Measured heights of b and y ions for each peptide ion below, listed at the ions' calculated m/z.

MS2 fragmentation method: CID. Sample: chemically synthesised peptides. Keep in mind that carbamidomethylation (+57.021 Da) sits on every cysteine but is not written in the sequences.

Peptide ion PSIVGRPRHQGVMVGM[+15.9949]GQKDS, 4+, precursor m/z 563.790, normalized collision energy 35
175.090 = 1 y3++
185.092 = 3 b2
221.077 = 3 y2
239.119 = 1 y4++
267.630 = 3 y5++
298.176 = 1 b3
305.687 = 1 b6++
334.198 = 1 b9+++
341.147 = 8 y6++
349.172 = 7 y3
354.214 = 2 b7++
369.658 = 12 y7++
376.884 = 1 b10+++
395.892 = 5 b11+++
397.245 = 3 b4
428.914 = 34 b12+++
432.264 = 2 b8++
454.266 = 3 b5
472.594 = 58 b13+++
477.230 = 7 y4
484.712 = 8 y9++
500.794 = 4 b9++
505.617 = 56 b14+++
524.624 = 18 b15+++
534.247 = 40 y10++
534.252 = 40 y5
548.264 = 71 y15+++
573.636 = 24 b16+++
593.334 = 15 b11++
600.298 = 2 y16+++
610.367 = 5 b6
619.305 = 3 y17+++
635.330 = 20 b18+++
642.868 = 22 b12++
652.328 = 11 y18+++
678.028 = 20 b19+++
681.287 = 13 y6
690.023 = 21 y19+++
695.316 = 6 y13++
707.420 = 5 b7
708.388 = 100 b13++
716.370 = 38 b20+++
719.034 = 28 y20+++
738.309 = 36 y7
757.922 = 62 b14++
773.367 = 2 y14++
786.433 = 74 b15++
821.893 = 3 y15++
837.377 = 8 y8
859.951 = 4 b16++
863.521 = 1 b8
888.461 = 3 b17++
928.454 = 1 y17++
952.491 = 7 b18++
968.418 = 3 y9
977.989 = 1 y18++
1000.580 = 1 b9
1185.660 = 1 b11

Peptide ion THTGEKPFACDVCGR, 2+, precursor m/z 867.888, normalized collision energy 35
340.162 = 5 b3
376.190 = 1 b7++
392.171 = 2 y3
397.183 = 1 b4
419.171 = 1 y7++
485.243 = 1 b9++
491.239 = 18 y4
526.226 = 15 b5
541.231 = 1 y9++
565.258 = 1 b10++
605.279 = 2 y10++
606.266 = 5 y5
654.321 = 17 b6
669.800 = 1 y11++
672.306 = 1 b12++
698.311 = 3 y12++
748.835 = 34 y13++
751.373 = 3 b7
752.321 = 1 b13++
766.297 = 7 y6
817.364 = 8 y14++
837.334 = 18 y7
898.442 = 2 b8
969.479 = 2 b9
984.403 = 3 y8
1081.455 = 100 y9
1129.510 = 3 b10
1209.550 = 18 y10
1244.536 = 15 b11
1338.593 = 3 y11
1343.605 = 3 b12
1395.614 = 14 y12
1496.662 = 10 y13
1503.635 = 1 b13
1560.657 = 1 b14
1633.721 = 1 y14

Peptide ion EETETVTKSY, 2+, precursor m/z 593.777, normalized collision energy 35
182.081 = 27 y1
259.092 = 7 b2
269.113 = 78 y2
299.166 = 1 y5++
360.140 = 2 b3
397.208 = 45 y3
414.211 = 1 y7++
459.724 = 4 b8++
464.735 = 8 y8++
489.183 = 7 b4
498.256 = 100 y4
503.240 = 22 b9++
529.256 = 1 y9++
597.324 = 1 y5
689.299 = 20 b6
698.372 = 43 y6
790.346 = 10 b7
827.415 = 11 y7
918.441 = 47 b8
928.462 = 22 y8
1005.474 = 37 b9
1057.505 = 1 y9

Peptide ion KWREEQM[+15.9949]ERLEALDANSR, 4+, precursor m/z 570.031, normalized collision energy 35
157.766 = 1 b3+++
158.094 = 1 b2++
175.119 = 4 y1
224.119 = 1 y4++
236.145 = 1 b3++
262.151 = 4 y2
281.633 = 1 y5++
286.480 = 1 b6+++
315.182 = 1 b2
338.175 = 3 y6++
365.188 = 4 b5++
376.194 = 21 y3
378.506 = 1 b8+++
382.207 = 1 y10+++
425.221 = 3 y11+++
429.217 = 4 b6++
430.540 = 5 b9+++
438.215 = 2 y8++
447.231 = 57 y4
468.235 = 2 b10+++
471.283 = 3 b3
474.233 = 2 y12+++
511.249 = 12 b11+++
516.919 = 3 y13+++
534.928 = 23 b12+++
559.934 = 8 y14+++
562.258 = 69 y5
572.623 = 1 b13+++
572.807 = 1 y10++
600.325 = 3 b4
610.965 = 38 b14+++
634.644 = 6 b15+++
637.328 = 10 y11++
645.306 = 3 b9++
654.981 = 14 y16+++
672.658 = 2 b16+++
675.342 = 13 y6
701.669 = 5 b17+++
717.008 = 100 y17+++
729.368 = 4 b5
746.379 = 9 y7
766.370 = 11 b11++
774.875 = 7 y13++
801.888 = 44 b12++
839.397 = 5 y14++
857.426 = 2 b6
858.430 = 9 b13++
875.422 = 6 y8
903.918 = 1 y15++
915.944 = 4 b14++
951.462 = 3 b15++
981.969 = 1 y16++
988.506 = 1 y9
1004.462 = 1 b7
1008.484 = 1 b16++
1075.008 = 1 y17++
1133.504 = 1 b8
1144.607 = 1 y10
1289.606 = 1 b9

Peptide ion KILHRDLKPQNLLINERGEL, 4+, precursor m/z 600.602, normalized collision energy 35
178.139 = 1 b3++
216.815 = 1 b5+++
242.186 = 2 b2
255.157 = 1 b6+++
261.145 = 1 y2
302.158 = 1 y5++
318.166 = 1 y3
324.719 = 2 b5++
335.550 = 1 b8+++
355.270 = 1 b3
359.180 = 3 y6++
367.901 = 1 b9+++
382.232 = 4 b6++
410.587 = 1 b10+++
415.722 = 14 y7++
438.774 = 3 b7++
472.264 = 7 y8++
474.267 = 6 y4
486.296 = 1 b12+++
492.329 = 2 b4
523.991 = 100 b13+++
528.806 = 2 y9++
551.348 = 12 b9++
561.686 = 17 b14+++
584.660 = 5 y15+++
603.310 = 1 y5
615.378 = 8 b10++
636.694 = 1 y16+++
642.714 = 5 b16+++
648.430 = 2 b5
649.857 = 1 y11++
672.399 = 18 b11++
682.380 = 6 y17+++
694.748 = 8 b17+++
698.383 = 4 y12++
713.755 = 3 b18+++
717.353 = 85 y6
720.075 = 43 y18+++
728.941 = 35 b12++
756.769 = 55 b19+++
757.769 = 47 y19+++
762.431 = 8 y13++
763.457 = 9 b6
785.483 = 68 b13++
818.973 = 4 y14++
830.437 = 83 y7
842.025 = 14 b14++
876.486 = 3 y15++
876.541 = 3 b7
899.047 = 1 b15++
943.521 = 27 y8
954.537 = 3 y16++
963.568 = 1 b16++
1004.636 = 1 b8
1041.618 = 1 b17++
1056.605 = 2 y9
1079.608 = 1 y18++
1101.689 = 1 b9
1134.650 = 1 b19++
1136.150 = 1 y19++
1170.648 = 1 y10
1395.759 = 1 y12

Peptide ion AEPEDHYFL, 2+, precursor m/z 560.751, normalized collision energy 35
201.087 = 6 b2
279.170 = 1 y2
290.150 = 1 y4++
298.140 = 1 b3
340.138 = 1 b6++
347.663 = 1 y5++
412.185 = 1 y6++
421.669 = 1 b7++
427.182 = 1 b4
442.234 = 1 y3
460.711 = 100 y7++
495.204 = 12 b8++
525.232 = 1 y8++
542.209 = 4 b5
579.293 = 1 y4
679.268 = 1 b6
694.320 = 1 y5
823.362 = 1 y6
842.332 = 1 b7
920.415 = 24 y7
989.400 = 4 b8

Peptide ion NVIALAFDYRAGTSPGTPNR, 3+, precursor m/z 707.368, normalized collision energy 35
214.119 = 5 b2
244.135 = 1 y4++
289.162 = 1 y2
321.172 = 6 y6++
327.203 = 13 b3
364.688 = 3 y7++
386.215 = 4 y3
398.240 = 10 b4
415.212 = 1 y8++
443.723 = 1 y9++
479.241 = 1 y10++
487.262 = 1 y4
511.324 = 10 b5
544.284 = 4 y5
557.292 = 4 y11++
582.314 = 33 b10++
582.361 = 33 b6
617.833 = 5 b11++
638.823 = 7 y12++
641.337 = 21 y6
646.343 = 5 b12++
696.337 = 16 y13++
696.867 = 16 b13++
728.369 = 8 y7
729.429 = 6 b7
740.383 = 6 b14++
769.871 = 44 y14++
788.910 = 1 b15++
805.390 = 34 y15++
829.416 = 4 y8
844.456 = 5 b8
861.932 = 12 y16++
886.438 = 5 y9
897.450 = 50 y17++
916.471 = 1 b18++
953.992 = 100 y18++
957.475 = 8 y10
1003.526 = 1 y19++
1007.520 = 2 b9
1113.576 = 1 y11
1163.621 = 2 b10
1234.658 = 2 b11
1276.639 = 1 y12
1291.679 = 1 b12
1392.727 = 1 b13
1479.759 = 2 b14

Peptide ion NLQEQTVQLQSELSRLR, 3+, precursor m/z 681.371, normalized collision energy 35
228.134 = 3 b2
266.172 = 1 y4++
288.203 = 1 y2
356.193 = 4 b3
387.235 = 1 y6++
430.751 = 1 y7++
444.304 = 1 y3
485.235 = 2 b4
494.780 = 1 y8++
531.336 = 1 y4
551.322 = 2 y9++
613.294 = 1 b5
615.352 = 8 y10++
644.420 = 1 y5
664.886 = 6 y11++
714.342 = 1 b6
715.410 = 12 y12++
773.463 = 1 y6
779.439 = 18 y13++
813.410 = 1 b7
843.960 = 57 y14++
860.495 = 1 y7
877.955 = 1 b15++
907.990 = 100 y15++
934.497 = 1 b16++
941.469 = 1 b8
988.553 = 1 y8
1054.553 = 1 b9
1101.637 = 1 y9
1182.611 = 1 b10
1229.696 = 1 y10
1269.643 = 1 b11
1328.765 = 1 y11
1398.686 = 1 b12

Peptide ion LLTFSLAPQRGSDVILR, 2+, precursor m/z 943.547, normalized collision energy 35
288.203 = 2 y2
328.223 = 2 b3
401.287 = 3 y3
458.272 = 1 y8++
475.292 = 1 b4
500.355 = 88 y4
522.301 = 1 y9++
562.324 = 3 b5
564.332 = 2 b10++
570.828 = 4 y10++
606.346 = 5 y11++
615.382 = 7 y5
636.359 = 1 b12++
662.888 = 2 y12++
675.408 = 1 b6
693.872 = 2 b13++
702.414 = 2 y6
706.404 = 4 y13++
743.407 = 2 b14++
746.445 = 2 b7
759.436 = 14 y7
779.939 = 4 y14++
799.949 = 1 b15++
830.462 = 4 y15++
856.491 = 1 b16++
915.537 = 3 y8
971.556 = 1 b9
1043.596 = 1 y9
1127.657 = 6 b10
1140.648 = 5 y10
1184.679 = 1 b11
1211.686 = 1 y11
1271.711 = 2 b12
1324.770 = 1 y12
1386.738 = 100 b13
1411.802 = 1 y13
1485.806 = 4 b14
1598.890 = 4 b15
1659.918 = 1 y15
1711.974 = 13 b16

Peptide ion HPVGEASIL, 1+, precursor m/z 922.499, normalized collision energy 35
332.218 = 1 y3
334.187 = 3 b3
391.209 = 2 b4
403.255 = 1 y4
520.251 = 6 b5
532.298 = 1 y5
589.319 = 11 y6
591.289 = 14 b6
678.321 = 16 b7
688.388 = 74 y7
785.440 = 74 y8
791.405 = 100 b8